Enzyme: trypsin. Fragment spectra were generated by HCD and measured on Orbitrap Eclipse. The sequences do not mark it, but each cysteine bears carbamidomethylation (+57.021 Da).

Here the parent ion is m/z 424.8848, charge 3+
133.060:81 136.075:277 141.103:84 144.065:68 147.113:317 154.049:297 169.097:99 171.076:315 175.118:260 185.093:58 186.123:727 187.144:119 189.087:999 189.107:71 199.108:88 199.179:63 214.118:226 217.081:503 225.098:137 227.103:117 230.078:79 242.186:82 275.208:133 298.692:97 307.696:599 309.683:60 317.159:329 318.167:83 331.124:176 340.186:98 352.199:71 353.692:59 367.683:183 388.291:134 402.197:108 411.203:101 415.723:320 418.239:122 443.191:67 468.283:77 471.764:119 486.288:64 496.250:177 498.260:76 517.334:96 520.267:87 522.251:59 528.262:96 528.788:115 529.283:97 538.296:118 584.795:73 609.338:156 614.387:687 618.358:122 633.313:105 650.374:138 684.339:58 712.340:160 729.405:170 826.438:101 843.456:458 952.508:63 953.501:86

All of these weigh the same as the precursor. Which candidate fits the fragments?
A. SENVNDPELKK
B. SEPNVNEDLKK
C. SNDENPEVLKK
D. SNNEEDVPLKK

A fits best. How many b and y ions match? 12 for A, 5 for B, 3 for C and 3 for D.

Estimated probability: 99%
Matched peaks: y1 = 147.113 | internal NV-CO = 186.123 | a2 = 189.087 | internal PE-CO = 199.108 | internal NV = 214.118 | b2 = 217.081 | internal PE = 227.103 | internal ND = 230.078 | internal LK = 242.186 | y2 = 275.208 | y5-H2O(2+) = 298.692 | y5(2+) = 307.696 | b3 = 331.124 | internal PEL = 340.186 | y3 = 388.291 | internal NVND = 443.191 | internal PELK = 468.283 | y8(2+) = 471.764 | y4 = 517.334 | y9-NH3(2+) = 520.267 | y9(2+) = 528.788 | y10-NH3(2+) = 584.795 | y5 = 614.387 | y6 = 729.405 | y7 = 843.456